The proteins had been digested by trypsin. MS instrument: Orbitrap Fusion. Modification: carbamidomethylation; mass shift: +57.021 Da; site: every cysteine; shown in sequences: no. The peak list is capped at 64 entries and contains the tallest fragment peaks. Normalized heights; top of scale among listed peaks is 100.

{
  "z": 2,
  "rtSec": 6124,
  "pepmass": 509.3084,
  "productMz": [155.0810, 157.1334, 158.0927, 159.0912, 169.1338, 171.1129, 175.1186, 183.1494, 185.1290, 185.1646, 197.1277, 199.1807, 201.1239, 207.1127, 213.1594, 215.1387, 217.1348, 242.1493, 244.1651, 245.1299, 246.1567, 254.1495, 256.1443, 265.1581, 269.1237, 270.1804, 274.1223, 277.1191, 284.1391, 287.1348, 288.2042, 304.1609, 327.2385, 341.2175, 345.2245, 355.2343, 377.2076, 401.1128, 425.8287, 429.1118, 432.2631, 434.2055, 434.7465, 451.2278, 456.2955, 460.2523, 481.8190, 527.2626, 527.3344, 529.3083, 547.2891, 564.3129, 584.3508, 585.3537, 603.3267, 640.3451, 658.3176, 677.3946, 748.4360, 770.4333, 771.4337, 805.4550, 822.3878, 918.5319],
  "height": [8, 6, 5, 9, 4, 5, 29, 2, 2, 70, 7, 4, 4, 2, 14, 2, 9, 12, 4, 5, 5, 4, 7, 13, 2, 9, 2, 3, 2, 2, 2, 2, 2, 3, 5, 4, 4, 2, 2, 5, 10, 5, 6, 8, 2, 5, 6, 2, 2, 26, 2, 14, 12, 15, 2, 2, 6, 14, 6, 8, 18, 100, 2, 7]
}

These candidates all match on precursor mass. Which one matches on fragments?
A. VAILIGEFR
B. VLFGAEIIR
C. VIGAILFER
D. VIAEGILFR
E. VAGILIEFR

C, i.e. VIGAILFER.

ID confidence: firm
Peak annotations:
m/z 157.1334: int(AI-CO)
m/z 158.0927: y1-NH3
m/z 171.1129: int(IG)
m/z 175.1186: y1
m/z 185.1290: int(AI)
m/z 185.1646: a2
m/z 213.1594: b2
m/z 242.1493: int(IGA)
m/z 270.1804: b3
m/z 277.1191: int(FE)
m/z 287.1348: y2-NH3
m/z 304.1609: y2
m/z 341.2175: b4
m/z 355.2343: int(IGAI)
m/z 434.2055: y3-NH3
m/z 451.2278: y3
m/z 547.2891: y4-NH3
m/z 564.3129: y4
m/z 677.3946: y5
m/z 748.4360: y6
m/z 805.4550: y7
m/z 918.5319: y8